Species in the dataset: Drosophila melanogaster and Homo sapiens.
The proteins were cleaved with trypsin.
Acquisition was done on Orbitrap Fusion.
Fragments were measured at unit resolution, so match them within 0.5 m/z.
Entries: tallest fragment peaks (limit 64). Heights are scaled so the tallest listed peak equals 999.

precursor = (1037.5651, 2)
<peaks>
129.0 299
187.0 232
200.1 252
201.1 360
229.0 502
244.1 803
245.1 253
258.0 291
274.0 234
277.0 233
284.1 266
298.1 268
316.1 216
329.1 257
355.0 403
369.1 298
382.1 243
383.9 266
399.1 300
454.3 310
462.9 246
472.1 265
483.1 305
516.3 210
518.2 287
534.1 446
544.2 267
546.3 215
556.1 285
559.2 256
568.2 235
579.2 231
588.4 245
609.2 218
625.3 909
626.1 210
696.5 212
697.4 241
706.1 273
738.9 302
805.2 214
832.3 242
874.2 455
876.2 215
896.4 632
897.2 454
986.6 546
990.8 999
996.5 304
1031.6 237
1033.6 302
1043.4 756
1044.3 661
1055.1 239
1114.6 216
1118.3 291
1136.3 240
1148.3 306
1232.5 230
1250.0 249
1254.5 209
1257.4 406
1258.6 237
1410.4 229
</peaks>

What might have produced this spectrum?
1) ADIFSLGITLFEAAGGGPLPK, probability 99%

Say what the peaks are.
y1-18 129.0
b2 187.0
y2 244.1
y4 454.3
b5 534.1
y6 568.2
y12^2+ 579.2
y7 625.3
y7 iso1 626.1
y10 896.4
y10 iso1 897.2
b10 1031.6
y11 1043.4
y13 1257.4
y13 iso1 1258.6